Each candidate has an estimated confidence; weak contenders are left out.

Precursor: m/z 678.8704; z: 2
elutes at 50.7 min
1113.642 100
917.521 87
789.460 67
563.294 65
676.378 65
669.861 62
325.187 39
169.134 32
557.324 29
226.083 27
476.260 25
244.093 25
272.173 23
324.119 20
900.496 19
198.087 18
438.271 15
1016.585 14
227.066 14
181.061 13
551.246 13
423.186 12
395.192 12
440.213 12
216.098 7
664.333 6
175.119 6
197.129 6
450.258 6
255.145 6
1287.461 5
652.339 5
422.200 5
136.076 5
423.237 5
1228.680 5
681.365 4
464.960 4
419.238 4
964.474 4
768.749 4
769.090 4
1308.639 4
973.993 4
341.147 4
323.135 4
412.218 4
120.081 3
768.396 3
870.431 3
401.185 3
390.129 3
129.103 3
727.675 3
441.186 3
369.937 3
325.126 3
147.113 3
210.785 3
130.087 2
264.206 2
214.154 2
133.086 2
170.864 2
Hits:
* QDPVQLLSGFPR, 99%
Modified residues: none
Formula: C61H97N17O18
Monoisotopic mass: 1355.7197 Da
Explained intensity: 86%
Species: Homo sapiens
Residues whose order the peaks leave open: none
Fragment matches:
  120.08 Imm-F
  169.13 PV-CO internal
  175.12 y1+
  197.13 PV internal
  216.10 a2+
  226.08 b2-H2O+
  227.07 b2-NH3+
  244.09 b2+
  255.15 y2-NH3+
  272.17 y2+
  323.14 b3-H2O+
  324.12 b3-NH3+
  325.19 PVQ internal
  341.15 b3+
  412.22 a4+
  419.24 y3+
  422.20 b4-H2O+
  423.19 b4-NH3+
  438.27 PVQL internal
  440.21 b4+
  450.26 y8-H2O++
  476.26 y4+
  551.25 b5-NH3+
  557.32 y10++
  563.29 y5+
  664.33 b6-NH3+
  669.86 p-H2O++
  676.38 y6+
  681.37 b6+
  789.46 y7+
  900.50 y8-NH3+
  917.52 y8+
  1016.59 y9+
  1113.64 y10+
  1228.68 y11+

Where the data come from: Sample species: Homo sapiens. Tandem mass spectra were obtained by HCD.